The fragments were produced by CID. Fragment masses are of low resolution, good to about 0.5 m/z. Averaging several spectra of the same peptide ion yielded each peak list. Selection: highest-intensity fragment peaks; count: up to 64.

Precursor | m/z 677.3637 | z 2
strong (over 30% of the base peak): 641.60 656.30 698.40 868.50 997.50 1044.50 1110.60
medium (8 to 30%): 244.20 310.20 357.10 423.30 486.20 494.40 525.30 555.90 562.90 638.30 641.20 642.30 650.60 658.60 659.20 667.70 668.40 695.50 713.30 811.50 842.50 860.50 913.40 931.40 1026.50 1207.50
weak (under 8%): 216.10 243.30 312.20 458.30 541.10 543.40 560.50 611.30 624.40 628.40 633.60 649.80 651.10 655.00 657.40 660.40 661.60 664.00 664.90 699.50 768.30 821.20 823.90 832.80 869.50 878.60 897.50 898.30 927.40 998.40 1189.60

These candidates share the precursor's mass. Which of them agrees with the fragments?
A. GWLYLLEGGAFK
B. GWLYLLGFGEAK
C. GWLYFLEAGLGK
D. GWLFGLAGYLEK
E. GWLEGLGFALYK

Answer: E
Tally of matched b and y ions: 7 for A, 7 for B, 7 for C, 6 for D and 20 for E.

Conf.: confident
Ions assigned: a2 = 216.10; b2 = 244.20; y2 = 310.20; b3 = 357.10; y3 = 423.30; a4 = 458.30; b4 = 486.20; y4 = 494.40; b5-H2O = 525.30; b5 = 543.40; y10²⁺ = 555.90; y5-NH3 = 624.40; a6 = 628.40; b6-H2O = 638.30; b6 = 656.30; b6 isotope = 657.40; parent-H2O²⁺ = 668.40; y6 = 698.40; y6 isotope = 699.50; b7 = 713.30; y7 = 811.50; b8-H2O = 842.50; b8 = 860.50; y8 = 868.50; y8 isotope = 869.50; b9-H2O = 913.40; b9 = 931.40; y9 = 997.50; y9 isotope = 998.40; b10-H2O = 1026.50; b10 = 1044.50; y10 = 1110.60; b11-H2O = 1189.60; b11 = 1207.50